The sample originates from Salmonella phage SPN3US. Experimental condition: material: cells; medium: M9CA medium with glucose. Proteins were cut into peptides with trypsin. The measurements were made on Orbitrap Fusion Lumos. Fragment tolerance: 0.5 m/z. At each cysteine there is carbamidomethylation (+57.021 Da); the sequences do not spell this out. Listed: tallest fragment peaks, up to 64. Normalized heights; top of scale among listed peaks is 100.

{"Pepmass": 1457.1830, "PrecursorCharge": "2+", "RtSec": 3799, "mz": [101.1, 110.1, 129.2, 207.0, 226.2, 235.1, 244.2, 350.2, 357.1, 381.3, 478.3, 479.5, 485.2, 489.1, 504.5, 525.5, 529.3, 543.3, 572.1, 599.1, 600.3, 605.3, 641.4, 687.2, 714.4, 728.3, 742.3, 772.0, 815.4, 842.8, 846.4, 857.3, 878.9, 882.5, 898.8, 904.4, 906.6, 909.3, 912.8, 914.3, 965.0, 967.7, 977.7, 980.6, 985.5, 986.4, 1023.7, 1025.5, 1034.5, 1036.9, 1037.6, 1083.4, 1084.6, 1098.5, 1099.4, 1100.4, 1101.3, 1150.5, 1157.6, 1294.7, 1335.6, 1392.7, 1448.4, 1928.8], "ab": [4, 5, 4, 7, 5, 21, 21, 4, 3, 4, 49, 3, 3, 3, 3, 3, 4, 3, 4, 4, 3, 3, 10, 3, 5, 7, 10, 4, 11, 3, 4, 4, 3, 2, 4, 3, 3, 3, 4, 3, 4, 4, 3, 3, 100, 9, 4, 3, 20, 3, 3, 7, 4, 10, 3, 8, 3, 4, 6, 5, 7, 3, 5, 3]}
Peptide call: LTQEQMDNFRQEVHGN(deam)GLSSYPHPK
Chance of being right: 98%
Modified residues: deamidation on N16 | Molecular formula: C125H189N37O42S | Monoisotopic mass: 2912.3512 Da | Precursor error: +0.1 ppm | Bond coverage: 13 of 24 | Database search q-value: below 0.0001 | Measured neutral mass: 2912.351 Da | Order not shown by the fragments: L1-Q5, M6-D7, F9-V13, G17-L18, P24-K25
Marked peaks:
110.1,Imm-H
129.2,y1-H2O
226.2,y2-H2O
244.2,y2
381.3,y3
478.3,y4
479.5,y4 M+1
600.3,b5
641.4,y5
714.4,b6-NH3
728.3,y6
815.4,y7
846.4,b7
878.9,b14++
965.0,b16++
977.7,y17++
985.5,y9
986.4,y9 M+1
1034.5,y18++
1100.4,y10
1101.3,y10 M+1
1157.6,y11
1294.7,y12
1335.6,b23++
1448.4,precursor-H2O++
1928.8,b16